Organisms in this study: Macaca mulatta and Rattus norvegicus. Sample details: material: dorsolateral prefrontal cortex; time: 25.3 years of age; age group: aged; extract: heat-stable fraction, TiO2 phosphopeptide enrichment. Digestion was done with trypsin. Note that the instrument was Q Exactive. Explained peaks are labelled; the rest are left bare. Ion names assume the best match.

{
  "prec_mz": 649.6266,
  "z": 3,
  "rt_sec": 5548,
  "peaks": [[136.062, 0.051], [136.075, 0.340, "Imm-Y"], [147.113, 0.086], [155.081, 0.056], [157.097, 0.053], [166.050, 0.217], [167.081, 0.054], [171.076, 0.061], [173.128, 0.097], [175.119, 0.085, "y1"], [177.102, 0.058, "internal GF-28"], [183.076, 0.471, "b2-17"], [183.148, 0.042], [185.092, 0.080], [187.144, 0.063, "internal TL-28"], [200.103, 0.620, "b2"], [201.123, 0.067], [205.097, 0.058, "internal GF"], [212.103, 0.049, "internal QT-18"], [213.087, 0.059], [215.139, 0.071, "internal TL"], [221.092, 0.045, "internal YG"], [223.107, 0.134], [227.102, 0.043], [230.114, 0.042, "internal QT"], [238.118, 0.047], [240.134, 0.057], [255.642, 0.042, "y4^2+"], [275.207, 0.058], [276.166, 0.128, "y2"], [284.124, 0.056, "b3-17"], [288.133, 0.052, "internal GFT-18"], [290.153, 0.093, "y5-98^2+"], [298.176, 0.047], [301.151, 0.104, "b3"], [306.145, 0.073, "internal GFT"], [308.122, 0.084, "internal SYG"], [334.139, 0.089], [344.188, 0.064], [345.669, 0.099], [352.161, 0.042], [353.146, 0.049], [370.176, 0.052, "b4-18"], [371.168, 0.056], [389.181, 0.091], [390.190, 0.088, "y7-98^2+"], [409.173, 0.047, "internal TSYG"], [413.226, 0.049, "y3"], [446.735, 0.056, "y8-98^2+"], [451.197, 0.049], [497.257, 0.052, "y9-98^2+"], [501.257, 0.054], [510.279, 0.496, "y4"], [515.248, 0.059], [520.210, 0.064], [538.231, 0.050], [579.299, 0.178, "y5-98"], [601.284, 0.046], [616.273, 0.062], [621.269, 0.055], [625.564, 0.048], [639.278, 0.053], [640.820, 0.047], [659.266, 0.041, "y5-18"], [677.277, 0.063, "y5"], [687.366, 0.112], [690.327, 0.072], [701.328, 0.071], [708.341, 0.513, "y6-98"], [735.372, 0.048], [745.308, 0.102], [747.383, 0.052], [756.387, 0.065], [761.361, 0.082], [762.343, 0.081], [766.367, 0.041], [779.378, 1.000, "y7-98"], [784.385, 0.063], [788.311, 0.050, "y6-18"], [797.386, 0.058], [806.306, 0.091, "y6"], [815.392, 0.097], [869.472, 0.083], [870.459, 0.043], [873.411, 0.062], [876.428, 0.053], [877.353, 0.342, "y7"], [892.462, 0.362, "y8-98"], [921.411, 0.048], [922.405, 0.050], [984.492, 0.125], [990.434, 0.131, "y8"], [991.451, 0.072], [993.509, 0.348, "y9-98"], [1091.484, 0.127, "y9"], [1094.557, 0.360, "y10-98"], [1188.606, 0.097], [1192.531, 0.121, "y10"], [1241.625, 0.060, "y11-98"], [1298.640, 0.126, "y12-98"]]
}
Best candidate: AQTSYGFTTLAES[+79.9663]PHTR (firm, 99%)
PTMs: phosphorylation on S13; Matched intensity: 65%; Bonds covered: 12 of 16; Protein match: C2 calcium-dependent domain-containing protein 4C (C2CD4C, F6YJ04); Location: 144-160; Taxon: Macaca mulatta; Precursor neutral mass: 1945.858 Da; Order not shown by the fragments: A1-Q2, S4-F7